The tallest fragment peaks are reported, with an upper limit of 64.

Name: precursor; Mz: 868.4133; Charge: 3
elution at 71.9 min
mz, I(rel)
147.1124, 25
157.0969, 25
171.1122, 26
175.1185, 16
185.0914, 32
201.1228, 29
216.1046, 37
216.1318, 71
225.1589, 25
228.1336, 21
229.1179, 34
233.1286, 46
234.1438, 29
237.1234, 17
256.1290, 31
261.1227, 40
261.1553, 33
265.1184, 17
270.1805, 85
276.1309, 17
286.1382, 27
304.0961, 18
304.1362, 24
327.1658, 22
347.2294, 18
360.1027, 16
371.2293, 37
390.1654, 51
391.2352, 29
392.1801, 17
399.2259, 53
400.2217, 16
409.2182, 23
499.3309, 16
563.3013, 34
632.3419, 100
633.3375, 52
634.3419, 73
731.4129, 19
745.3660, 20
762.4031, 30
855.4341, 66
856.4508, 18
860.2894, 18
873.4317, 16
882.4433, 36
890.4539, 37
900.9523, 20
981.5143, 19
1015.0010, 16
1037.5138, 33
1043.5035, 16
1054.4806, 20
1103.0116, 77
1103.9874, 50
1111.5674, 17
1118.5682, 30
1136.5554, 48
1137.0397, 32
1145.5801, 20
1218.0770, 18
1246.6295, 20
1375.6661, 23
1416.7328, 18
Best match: LGVEPSDDDC[Carbamidomethyl]VAVQHVC[Carbamidomethyl]TIVSFR (very high, 99%)
PTMs: carbamidomethylation on C10 and carbamidomethylation on C17
Formula: C110H175N31O38S2
Calculated mass: 2602.2156 Da
Matched intensity: 24%
Backbone bonds with an ion: 11 of 22
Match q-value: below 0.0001
Source protein: hexokinase (HK1, A0A3Q1M0F0)
Observed mass: 2602.218 Da
Order taken from the database: L1-G2, S6-V11, A12-V13, C17-V20, S21-F22
Annotated peaks: 171.1122: b2, 175.1185: y1, 270.1805: b3, 286.1382: internal GVE, 371.2293: a4, 399.2259: b4, 409.2182: y3, 882.4433: y7, 981.5143: y8, 1054.4806: y18 2+, 1103.0116: y19 2+, 1118.5682: y9, 1246.6295: y10, 1416.7328: y12

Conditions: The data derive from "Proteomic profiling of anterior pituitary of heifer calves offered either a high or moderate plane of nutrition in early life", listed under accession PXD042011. Species: Bos taurus. Recorded for this sample: material: anterior pituitary; time: 21 weeks of age. The proteins had been digested by trypsin. Instrument = Q Exactive HF; fragmentation = HCD.